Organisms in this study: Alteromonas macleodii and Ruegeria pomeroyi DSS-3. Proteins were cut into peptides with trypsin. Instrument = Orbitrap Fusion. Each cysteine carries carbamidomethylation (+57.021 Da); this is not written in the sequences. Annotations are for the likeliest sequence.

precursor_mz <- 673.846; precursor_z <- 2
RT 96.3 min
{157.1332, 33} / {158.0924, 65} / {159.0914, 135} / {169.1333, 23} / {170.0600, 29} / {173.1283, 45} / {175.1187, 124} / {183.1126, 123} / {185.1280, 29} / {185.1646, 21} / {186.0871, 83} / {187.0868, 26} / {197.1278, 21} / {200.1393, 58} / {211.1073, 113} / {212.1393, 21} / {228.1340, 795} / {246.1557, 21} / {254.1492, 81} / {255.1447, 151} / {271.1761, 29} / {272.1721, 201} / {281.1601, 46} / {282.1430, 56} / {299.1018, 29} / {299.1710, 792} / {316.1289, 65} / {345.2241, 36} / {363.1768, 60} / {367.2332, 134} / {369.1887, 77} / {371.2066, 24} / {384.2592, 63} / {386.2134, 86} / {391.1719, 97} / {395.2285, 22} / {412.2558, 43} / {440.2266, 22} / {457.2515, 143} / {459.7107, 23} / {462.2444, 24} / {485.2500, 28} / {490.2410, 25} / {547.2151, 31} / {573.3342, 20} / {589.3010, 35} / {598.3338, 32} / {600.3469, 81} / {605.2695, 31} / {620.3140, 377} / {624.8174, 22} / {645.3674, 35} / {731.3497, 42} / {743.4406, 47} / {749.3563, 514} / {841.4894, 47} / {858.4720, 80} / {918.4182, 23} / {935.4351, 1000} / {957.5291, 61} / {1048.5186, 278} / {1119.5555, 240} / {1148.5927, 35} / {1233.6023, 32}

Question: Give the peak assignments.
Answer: [(157.1332, "int(AL-CO)"), (158.0924, "y1-NH3"), (159.0914, "immonium W"), (175.1187, "y1"), (185.1280, "int(AL)"), (186.0871, "int(NA)"), (200.1393, "a2"), (211.1073, "b2-NH3"), (228.1340, "b2"), (255.1447, "y2-NH3"), (271.1761, "a3"), (272.1721, "y2"), (281.1601, "b3-H2O"), (282.1430, "b3-NH3"), (299.1710, "b3"), (316.1289, "int(WE)"), (369.1887, "y3-NH3"), (371.2066, "int(ALW)"), (384.2592, "a4"), (386.2134, "y3"), (395.2285, "b4-NH3"), (412.2558, "b4"), (440.2266, "y4-NH3"), (457.2515, "y4"), (459.7107, "y7-NH3 2+"), (485.2500, "int(NALW)"), (598.3338, "b5"), (620.3140, "y5"), (731.3497, "y6-H2O"), (749.3563, "y6"), (935.4351, "y7"), (1048.5186, "y8"), (1119.5555, "y9"), (1233.6023, "y10")]

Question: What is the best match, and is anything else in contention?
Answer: LNALWEYANPR [99%]

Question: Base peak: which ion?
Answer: The ion y7 gives the peak at m/z 935.4351; it corresponds to the last 7 residues (WEYANPR), charge 1+.

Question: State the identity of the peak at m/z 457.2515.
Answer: The peak at m/z 457.2515 belongs to y4, i.e. the last 4 residues (ANPR), charge 1+.